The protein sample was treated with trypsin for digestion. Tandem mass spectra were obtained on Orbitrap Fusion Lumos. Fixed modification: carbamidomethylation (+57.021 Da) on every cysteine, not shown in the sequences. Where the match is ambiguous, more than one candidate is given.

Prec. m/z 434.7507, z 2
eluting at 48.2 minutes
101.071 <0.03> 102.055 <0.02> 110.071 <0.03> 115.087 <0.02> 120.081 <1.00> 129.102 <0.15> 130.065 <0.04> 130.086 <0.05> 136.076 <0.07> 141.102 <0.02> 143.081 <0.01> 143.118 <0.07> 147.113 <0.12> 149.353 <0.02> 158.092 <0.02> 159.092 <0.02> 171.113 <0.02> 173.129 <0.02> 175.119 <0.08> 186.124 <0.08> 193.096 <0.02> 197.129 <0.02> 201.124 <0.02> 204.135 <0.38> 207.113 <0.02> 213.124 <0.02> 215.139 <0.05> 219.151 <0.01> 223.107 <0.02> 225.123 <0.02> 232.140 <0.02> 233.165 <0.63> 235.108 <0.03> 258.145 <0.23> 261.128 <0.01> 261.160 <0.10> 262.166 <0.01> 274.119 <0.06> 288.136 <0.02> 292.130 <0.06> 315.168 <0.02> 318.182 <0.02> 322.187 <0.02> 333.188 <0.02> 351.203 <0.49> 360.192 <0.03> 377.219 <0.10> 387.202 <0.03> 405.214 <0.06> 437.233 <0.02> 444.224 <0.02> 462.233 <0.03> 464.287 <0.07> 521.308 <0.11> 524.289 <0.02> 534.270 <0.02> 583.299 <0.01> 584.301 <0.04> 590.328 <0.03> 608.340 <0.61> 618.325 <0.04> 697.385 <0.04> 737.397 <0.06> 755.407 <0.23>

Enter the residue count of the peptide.
Its length is 8 residues.

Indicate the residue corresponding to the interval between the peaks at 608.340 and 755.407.
The distance between the peaks is 147.067, which fits the residue mass of phenylalanine (F), 147.068.

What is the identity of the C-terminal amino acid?
It is lysine (K).

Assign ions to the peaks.
120.081 imm. F, 233.165 a2, 608.340 y6, 351.203 y3, 204.135 y2, 258.145 int(SGL), 755.407 y7, 129.102 y1-18, 147.113 y1, 521.308 y5, 261.160 b2, 377.219 a4, 186.124 y2-18, 464.287 y4, 143.118 int(GL-28), 274.119 int(FSG-18), 737.397 y7-18, 405.214 b4, 292.130 int(FSG), 130.086 y1-17, 235.108 int(FS), 590.328 y6-18, 387.202 b4-18, 207.113 int(FS-28), 171.113 int(GL), 318.182 int(GLF)

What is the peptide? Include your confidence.
LFSGLFGK - 0.99

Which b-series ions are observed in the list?
b2 and b4.

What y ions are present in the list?
y1, y2, y3, y4, y5, y6 and y7.

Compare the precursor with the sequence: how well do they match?
Calculated m/z: 434.7500; error: +1.6 ppm.